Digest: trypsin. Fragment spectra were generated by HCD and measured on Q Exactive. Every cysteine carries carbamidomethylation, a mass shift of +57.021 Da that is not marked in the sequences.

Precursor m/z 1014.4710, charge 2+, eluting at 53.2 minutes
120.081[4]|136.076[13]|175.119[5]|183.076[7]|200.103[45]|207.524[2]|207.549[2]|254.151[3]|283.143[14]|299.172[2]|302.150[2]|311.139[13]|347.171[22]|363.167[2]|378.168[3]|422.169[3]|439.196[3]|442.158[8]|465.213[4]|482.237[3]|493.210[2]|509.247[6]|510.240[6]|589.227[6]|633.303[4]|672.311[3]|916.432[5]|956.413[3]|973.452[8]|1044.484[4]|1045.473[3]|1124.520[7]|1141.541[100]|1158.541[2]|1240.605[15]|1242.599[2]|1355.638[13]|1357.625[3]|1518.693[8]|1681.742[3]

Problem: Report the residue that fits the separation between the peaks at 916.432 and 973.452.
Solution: Gap: 57.020 | Match: glycine (G) | Residue mass: 57.021

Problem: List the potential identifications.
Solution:
  AQFYYDVPAGPFYGYNR (99%)

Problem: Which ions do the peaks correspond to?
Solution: 175.12 y1 | 509.25 y4 | 672.31 y5 | 916.43 y7 | 973.45 y8 | 1044.48 y9 | 1141.54 y10 | 1240.61 y11 | 1355.64 y12 | 1518.69 y13 | 1681.74 y14 | 200.10 b2 | 347.17 b3 | 510.24 b4 | 956.41 y8-17 | 1124.52 y10-17 | 183.08 b2-17 | 493.21 b4-17 | 482.24 a4 | 283.14 internal FY-28 | 302.15 internal GPF | 311.14 internal FY | 378.17 internal YDV | 439.20 internal QFY | 442.16 internal YYD | 465.21 internal GPFY | 589.23 internal FYYD | 633.30 internal PAGPFY | 120.08 immonium F | 136.08 immonium Y

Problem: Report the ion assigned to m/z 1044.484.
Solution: At m/z 1044.484: y9, corresponding to the last 9 residues (AGPFYGYNR), charge 1+.

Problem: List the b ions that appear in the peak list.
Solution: b2, b3 and b4.

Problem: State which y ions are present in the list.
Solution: y1, y4, y5, y7, y8, y9, y10, y11, y12, y13 and y14.

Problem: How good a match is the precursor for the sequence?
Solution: The theoretical m/z is 1014.4680, which gives an error of +3.0 ppm.